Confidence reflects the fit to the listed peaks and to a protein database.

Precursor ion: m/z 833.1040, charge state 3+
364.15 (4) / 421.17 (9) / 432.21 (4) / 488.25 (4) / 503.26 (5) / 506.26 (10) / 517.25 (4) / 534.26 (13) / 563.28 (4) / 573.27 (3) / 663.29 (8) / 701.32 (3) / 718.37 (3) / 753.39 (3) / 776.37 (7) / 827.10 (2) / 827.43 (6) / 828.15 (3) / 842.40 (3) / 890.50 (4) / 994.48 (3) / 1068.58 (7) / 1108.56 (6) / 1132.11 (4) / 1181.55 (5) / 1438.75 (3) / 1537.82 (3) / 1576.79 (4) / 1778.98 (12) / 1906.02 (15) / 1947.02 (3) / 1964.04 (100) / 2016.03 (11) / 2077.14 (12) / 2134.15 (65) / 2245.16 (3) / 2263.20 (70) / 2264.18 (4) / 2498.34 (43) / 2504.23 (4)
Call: SFEGLGQLEVLTLDHNQLQEVK
ID confidence: 0.60
Runners-up: none of these (prob. 0.40)
Measured neutral mass: 2496.290 Da
Interpreted peaks: y17 (1964.04); y20 (2263.20); y19 (2134.15); b5 (534.26); y18 (2077.14); y15 (1778.98); a5 (506.26); b4 (421.17); precursor-NH3+++ (827.43); y20++ (1132.11); b3 (364.15); y20-H2O (2245.16); b7-H2O (701.32); b6-H2O (573.27); y17-NH3 (1947.02); precursor-H2O+++ (827.10)

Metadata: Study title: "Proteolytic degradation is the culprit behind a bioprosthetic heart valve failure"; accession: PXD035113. The sample analysed here came from Homo sapiens. Protease: trypsin. Acquisition instrument: maXis.